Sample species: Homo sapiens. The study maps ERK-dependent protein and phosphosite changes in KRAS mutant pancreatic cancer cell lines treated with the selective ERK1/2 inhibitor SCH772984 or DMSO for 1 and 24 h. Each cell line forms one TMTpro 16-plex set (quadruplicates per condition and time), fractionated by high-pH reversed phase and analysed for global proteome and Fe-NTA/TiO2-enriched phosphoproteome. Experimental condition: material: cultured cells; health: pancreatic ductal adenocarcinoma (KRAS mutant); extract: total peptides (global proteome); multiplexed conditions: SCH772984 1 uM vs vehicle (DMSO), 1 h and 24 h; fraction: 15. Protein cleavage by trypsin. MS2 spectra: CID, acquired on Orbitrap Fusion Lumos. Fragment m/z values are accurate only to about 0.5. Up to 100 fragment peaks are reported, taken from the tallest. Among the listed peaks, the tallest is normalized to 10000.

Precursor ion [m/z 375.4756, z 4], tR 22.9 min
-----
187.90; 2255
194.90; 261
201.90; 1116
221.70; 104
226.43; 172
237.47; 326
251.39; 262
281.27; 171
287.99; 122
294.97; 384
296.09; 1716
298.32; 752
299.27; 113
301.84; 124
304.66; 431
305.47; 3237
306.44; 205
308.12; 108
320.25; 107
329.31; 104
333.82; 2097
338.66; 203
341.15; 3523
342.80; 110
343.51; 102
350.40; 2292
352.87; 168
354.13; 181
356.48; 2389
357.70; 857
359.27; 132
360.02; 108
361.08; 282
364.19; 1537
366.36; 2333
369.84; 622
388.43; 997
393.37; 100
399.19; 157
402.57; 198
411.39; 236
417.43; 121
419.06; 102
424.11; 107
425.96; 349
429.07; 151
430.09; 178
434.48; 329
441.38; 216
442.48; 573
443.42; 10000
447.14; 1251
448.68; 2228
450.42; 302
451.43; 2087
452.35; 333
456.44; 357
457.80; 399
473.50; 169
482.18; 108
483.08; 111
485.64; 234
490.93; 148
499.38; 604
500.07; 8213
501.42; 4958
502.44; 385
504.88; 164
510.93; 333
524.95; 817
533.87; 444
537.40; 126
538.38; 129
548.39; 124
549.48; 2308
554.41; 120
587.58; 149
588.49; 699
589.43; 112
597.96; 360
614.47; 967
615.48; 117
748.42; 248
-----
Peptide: (tmtpro)-PVIHC(cam)HK(tmtpro) (confident, 98%)
Theoretical neutral mass: 1497.8735 Da; Precursor mass error: -0.2 ppm; Cleavages seen: 6 of 6; Protein match: Actin-binding LIM protein 1 (ABLIM1, O14639); Observed mass: 1497.873 Da
Ions assigned:
ion	m/z
b(1)++	201.90
y(4)+++	296.09
y(5)+++	333.82
b(6)+++	350.40
y(4)++	443.42
y(1)	451.43
y(1) isotope	452.35
b(5)++	456.44
y(5)++	500.07
b(2)	501.42
b(2) isotope	502.44
b(6)++	524.95
y(6)++	549.48
y(2)	588.49
y(2) isotope	589.43
b(3)	614.47
b(3) isotope	615.48
y(3)	748.42